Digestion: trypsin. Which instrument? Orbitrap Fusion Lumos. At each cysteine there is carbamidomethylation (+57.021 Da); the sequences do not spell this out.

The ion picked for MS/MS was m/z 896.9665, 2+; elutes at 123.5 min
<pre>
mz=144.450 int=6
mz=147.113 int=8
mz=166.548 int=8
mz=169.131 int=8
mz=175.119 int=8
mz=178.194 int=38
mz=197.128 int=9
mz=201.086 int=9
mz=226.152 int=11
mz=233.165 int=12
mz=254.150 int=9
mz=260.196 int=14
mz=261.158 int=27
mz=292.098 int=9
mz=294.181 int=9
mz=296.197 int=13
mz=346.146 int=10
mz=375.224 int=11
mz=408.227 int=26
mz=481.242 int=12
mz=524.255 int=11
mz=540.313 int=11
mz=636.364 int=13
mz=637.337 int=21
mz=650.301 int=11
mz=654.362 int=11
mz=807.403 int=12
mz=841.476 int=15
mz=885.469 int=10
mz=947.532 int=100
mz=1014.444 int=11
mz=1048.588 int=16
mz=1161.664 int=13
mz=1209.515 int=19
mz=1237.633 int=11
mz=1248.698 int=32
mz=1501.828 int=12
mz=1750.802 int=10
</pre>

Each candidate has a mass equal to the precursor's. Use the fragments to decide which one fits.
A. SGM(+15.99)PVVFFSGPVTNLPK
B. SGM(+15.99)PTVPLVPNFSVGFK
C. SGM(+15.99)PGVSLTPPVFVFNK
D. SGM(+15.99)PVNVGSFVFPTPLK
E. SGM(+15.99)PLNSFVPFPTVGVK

C, peptide SGM(+15.99)PGVSLTPPVFVFNK.

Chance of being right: 0.99
Assigned peaks:
y1	147.113
y2	261.158
y3	408.227
y5	654.362
y8	947.532
y9	1048.588
y10	1161.664
y11	1248.698
y14	1501.828
b3	292.098
y5-NH3	637.337
b6-CH4SO	481.242
int. PV	197.128
int. PGV	254.150
int. PPV	294.181